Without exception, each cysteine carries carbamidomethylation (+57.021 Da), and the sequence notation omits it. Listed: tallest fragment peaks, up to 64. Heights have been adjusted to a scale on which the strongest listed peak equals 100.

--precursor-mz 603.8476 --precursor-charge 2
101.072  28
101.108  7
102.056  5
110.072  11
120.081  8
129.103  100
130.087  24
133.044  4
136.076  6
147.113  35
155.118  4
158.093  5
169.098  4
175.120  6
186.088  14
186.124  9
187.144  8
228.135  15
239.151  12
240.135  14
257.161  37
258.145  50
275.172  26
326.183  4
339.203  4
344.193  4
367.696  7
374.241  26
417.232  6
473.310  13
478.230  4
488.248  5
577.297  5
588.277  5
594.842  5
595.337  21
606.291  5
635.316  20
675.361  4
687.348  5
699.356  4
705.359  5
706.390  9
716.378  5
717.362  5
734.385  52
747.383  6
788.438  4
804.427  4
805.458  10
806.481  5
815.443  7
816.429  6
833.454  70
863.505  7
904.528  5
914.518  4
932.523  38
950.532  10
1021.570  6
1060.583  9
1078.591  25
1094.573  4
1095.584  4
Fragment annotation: imm(Q) at 101.072, a1 at 101.108, imm(F) at 120.081, y1-18 at 129.103, y1-17 at 130.087, y1 at 147.113, b2-17 at 169.098, b2 at 186.124, internal-VQ at 228.135, b3-18 at 239.151, b3-17 at 240.135, b3 at 257.161, y2-17 at 258.145, y2 at 275.172, b4-18 at 326.183, b4 at 344.193, b8^2 at 367.696, y3 at 374.241, b9^2 at 417.232, y4 at 473.310, b6 at 488.248, precursor-18^2 at 594.842, precursor-17^2 at 595.337, b7 at 635.316, a8 at 706.390, b8-18 at 716.378, b8-17 at 717.362, b8 at 734.385, a9 at 805.458, y7 at 806.481, b9-18 at 815.443, b9-17 at 816.429, b9 at 833.454, y8 at 863.505, a10 at 904.528, b10-18 at 914.518, b10 at 932.523, y9 at 950.532, y10 at 1021.570, b11 at 1060.583, y11 at 1078.591
Match: KGASGSFVVVQK
ID confidence: 0.99
Other possibilities: none
Elemental formula: C54H91N15O16 | Mass error: +3.2 ppm | Intensity explained: 86% | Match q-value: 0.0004 | Species: Homo sapiens | Measured neutral mass: 1205.681 Da | Termini: one end was not made by the enzyme | Order taken from the database: none

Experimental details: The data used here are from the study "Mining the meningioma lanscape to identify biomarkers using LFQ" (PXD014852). Material from Homo sapiens was analysed. Label-free global proteomics of surgically resected meningioma tissue and non-tumor controls (dura and arachnoid mater) from individual patients, analysed by WHO grade and radiological parameters to find prognostic markers. This deposit contains a single run from a meningioma tissue sample. Sample details: material: brain tumor tissue; clinical group: meningioma. The digest was prepared with trypsin. Spectra were acquired by HCD fragmentation; the instrument was Q Exactive.